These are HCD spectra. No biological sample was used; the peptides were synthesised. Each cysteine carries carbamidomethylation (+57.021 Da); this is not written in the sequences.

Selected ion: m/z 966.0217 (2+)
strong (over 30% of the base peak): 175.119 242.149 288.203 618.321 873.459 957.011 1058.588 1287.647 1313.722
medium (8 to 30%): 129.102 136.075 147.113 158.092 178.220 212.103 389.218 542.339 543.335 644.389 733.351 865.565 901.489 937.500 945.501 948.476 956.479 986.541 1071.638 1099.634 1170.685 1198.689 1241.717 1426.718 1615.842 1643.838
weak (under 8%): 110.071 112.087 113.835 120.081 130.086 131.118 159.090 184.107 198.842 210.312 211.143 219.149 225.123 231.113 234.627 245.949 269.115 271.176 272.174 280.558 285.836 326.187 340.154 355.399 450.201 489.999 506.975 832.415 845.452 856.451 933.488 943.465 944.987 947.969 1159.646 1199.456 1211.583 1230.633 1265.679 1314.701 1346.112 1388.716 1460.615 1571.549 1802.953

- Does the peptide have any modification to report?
  No.

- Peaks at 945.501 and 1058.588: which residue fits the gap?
  Here the gap is 113.087, a match for leucine or isoleucine (L/I) with its residue mass of 113.084.

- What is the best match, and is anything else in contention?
  1. LQFVRGGDIIVDSNELR (prob. 99%)

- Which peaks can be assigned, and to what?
  y5 618.321, b12 1313.722, b8 873.459, y9 1058.588, y1 175.119, y2 288.203, y12 1287.647, prec-H2O^2 957.011, b2 242.149, b15 1643.838, b9 986.541, b3 389.218, b10 1099.634, y13-NH3 1426.718, b5 644.389, b11 1198.689, y1-NH3 158.092, y8 945.501, a10 1071.638, a15 1615.842, y6 733.351, y7 832.415, y11 1230.633, imm F 120.081, b2-NH3 225.123, y15^2 845.452, y2-NH3 271.176, imm R-NH3 112.087

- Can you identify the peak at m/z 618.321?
  The identity of the m/z 618.321 peak is y5: the last 5 residues (SNELR), charge 1+.

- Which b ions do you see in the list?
  b2, b3, b5, b8, b9, b10, b11, b12 and b15.